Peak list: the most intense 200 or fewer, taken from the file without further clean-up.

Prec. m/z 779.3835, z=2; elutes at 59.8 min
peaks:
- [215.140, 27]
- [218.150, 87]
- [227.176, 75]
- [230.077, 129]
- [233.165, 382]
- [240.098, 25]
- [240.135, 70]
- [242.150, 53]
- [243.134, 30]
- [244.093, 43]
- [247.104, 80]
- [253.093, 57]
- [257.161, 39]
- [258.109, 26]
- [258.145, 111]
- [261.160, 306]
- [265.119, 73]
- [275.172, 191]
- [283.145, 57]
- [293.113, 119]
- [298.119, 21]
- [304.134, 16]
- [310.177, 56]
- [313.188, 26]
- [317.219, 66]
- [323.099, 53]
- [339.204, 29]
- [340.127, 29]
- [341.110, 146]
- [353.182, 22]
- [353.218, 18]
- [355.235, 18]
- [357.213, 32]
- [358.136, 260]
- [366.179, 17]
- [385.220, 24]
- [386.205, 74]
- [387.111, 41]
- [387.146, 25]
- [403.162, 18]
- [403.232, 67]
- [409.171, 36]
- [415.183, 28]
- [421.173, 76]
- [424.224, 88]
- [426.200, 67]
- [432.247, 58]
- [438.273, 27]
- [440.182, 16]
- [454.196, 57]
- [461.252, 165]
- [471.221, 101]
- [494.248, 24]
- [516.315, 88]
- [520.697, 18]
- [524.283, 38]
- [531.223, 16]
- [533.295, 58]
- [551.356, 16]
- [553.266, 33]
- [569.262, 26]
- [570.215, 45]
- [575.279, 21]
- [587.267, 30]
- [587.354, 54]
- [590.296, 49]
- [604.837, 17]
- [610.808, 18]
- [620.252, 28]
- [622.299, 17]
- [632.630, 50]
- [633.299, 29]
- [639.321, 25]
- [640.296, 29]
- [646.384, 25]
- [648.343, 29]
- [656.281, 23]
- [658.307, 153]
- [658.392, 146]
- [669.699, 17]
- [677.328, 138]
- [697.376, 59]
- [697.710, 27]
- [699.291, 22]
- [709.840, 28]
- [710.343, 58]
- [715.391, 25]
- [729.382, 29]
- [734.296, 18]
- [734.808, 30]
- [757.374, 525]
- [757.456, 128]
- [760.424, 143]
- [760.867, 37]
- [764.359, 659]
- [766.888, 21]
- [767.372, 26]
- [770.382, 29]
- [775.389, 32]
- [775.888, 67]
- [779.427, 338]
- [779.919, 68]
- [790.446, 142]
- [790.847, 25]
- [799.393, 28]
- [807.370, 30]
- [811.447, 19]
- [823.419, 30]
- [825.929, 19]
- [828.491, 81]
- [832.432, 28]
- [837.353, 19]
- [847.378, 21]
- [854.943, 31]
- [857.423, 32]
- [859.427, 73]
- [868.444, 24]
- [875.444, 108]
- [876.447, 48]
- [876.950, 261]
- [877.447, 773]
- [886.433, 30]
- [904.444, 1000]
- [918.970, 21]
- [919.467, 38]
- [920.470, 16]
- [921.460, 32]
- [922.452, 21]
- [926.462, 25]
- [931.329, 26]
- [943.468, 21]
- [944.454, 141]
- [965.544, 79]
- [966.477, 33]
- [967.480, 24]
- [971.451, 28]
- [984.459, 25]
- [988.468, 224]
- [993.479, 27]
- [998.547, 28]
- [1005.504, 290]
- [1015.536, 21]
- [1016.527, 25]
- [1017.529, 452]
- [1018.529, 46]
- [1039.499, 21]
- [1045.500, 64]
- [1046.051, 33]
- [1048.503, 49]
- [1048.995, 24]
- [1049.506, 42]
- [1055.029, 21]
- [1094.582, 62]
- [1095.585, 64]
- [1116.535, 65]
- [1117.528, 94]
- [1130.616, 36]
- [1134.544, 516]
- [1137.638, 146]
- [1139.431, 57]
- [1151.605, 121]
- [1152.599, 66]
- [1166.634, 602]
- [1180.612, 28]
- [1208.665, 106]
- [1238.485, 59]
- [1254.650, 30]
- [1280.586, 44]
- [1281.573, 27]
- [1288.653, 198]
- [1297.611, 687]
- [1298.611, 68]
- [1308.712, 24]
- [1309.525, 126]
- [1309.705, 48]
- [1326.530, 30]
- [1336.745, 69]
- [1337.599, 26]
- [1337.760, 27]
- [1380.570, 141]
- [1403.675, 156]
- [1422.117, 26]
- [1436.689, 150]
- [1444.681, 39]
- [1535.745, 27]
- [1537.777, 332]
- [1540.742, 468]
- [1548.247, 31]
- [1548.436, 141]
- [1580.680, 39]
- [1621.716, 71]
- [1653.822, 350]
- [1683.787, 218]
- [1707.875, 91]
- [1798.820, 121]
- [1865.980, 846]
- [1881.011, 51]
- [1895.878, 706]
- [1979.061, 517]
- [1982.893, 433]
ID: LFYEQLSSEWQK 99%
PTMs: none
Molecular formula: C73H104N16O22
Cleavages seen: 10 of 11
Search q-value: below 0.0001
Peak annotations: 233.165 -> a2, 257.161 -> y2-H2O, 258.145 -> y2-NH3, 261.160 -> b2, 275.172 -> y2, 403.162 -> int. SEW, 421.173 -> int. YEQ, 424.224 -> b3, 440.182 -> int. FYE, 461.252 -> y3, 494.248 -> y8-H2O++, 531.223 -> int. SEWQ, 553.266 -> b4, 590.296 -> y4, 677.328 -> y5, 764.359 -> y6, 770.382 -> precursor-H2O++, 859.427 -> y7-H2O, 877.447 -> y7, 988.468 -> y8-NH3, 1005.504 -> y8, 1116.535 -> y9-H2O, 1117.528 -> y9-NH3, 1134.544 -> y9, 1280.586 -> y10-NH3, 1297.611 -> y10, 1298.611 -> y10 isotope, 1444.681 -> y11
Likely interfering peptide: DNQLIVIHDHYLDNLTDVAK (3+), giving 218.150 -> y2, 230.077 -> b2, 317.219 -> y3, 358.136 -> b3, 432.247 -> y4, 471.221 -> b4, 533.295 -> y5, 646.384 -> y6, 760.424 -> y7, 875.444 -> y8, 1151.605 -> y10, 1288.653 -> y11, 1403.675 -> y12, 1540.742 -> y13, 1653.822 -> y14, 1865.980 -> y16, 1979.061 -> y17

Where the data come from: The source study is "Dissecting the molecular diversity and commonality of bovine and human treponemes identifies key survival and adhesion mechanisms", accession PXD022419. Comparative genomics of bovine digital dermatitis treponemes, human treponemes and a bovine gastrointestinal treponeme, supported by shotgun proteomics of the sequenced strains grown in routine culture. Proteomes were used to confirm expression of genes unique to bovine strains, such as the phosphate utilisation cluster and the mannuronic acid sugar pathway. Recorded for this sample: organism: Treponema phagedenis; material: cell pellet. The proteins were cleaved with trypsin. What were the spectra measured on? Q Exactive.